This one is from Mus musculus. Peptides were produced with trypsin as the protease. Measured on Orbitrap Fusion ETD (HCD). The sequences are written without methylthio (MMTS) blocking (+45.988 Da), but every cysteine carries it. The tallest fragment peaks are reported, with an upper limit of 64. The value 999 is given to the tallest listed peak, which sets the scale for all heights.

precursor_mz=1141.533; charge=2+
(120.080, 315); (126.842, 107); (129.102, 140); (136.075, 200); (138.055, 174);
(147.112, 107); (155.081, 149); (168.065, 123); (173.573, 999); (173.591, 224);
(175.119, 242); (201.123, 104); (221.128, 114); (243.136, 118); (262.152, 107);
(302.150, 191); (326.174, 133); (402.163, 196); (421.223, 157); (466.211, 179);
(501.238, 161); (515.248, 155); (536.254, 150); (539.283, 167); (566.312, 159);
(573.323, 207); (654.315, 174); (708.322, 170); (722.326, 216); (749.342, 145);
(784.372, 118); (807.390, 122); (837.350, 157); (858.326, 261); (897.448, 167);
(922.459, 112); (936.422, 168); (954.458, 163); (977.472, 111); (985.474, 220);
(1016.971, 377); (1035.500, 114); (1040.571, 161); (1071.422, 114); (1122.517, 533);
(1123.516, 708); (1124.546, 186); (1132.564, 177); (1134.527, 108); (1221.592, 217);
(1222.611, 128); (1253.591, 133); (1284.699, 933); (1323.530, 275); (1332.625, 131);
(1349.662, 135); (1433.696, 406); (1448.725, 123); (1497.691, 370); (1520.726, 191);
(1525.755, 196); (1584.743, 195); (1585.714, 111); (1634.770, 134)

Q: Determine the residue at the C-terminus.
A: K = lysine.

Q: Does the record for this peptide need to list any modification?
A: None.

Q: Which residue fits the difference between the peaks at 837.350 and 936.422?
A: The gap equals 99.072 and corresponds to valine (V), which has a residue mass of 99.068.

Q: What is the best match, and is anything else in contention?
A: GLTDNFADVQVSVVDCPDLTK (99%)

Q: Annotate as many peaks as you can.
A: {"1123.516": "y10+i", "1122.517": "y10", "120.080": "immonium F", "1221.592": "y11", "722.326": "y6", "573.323": "y5", "936.422": "y8", "501.238": "b5", "837.350": "y7", "129.102": "y1-H2O", "1349.662": "y12", "1634.770": "y15", "326.174": "internal PDL", "1332.625": "y12-NH3", "1448.725": "y13", "1035.500": "y9", "147.112": "y1"}

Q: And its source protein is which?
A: Ester hydrolase C11orf54 homolog (Q91V76), residues 23 to 43.

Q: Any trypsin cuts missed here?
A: No missed cleavages.

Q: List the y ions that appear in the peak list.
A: y1, y5, y6, y7, y8, y9, y10, y11, y12, y13 and y15.

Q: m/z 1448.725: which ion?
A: mz=1448.725; ion=y13; description=the last 13 residues (VQVSVVDCPDLTK), charge 1+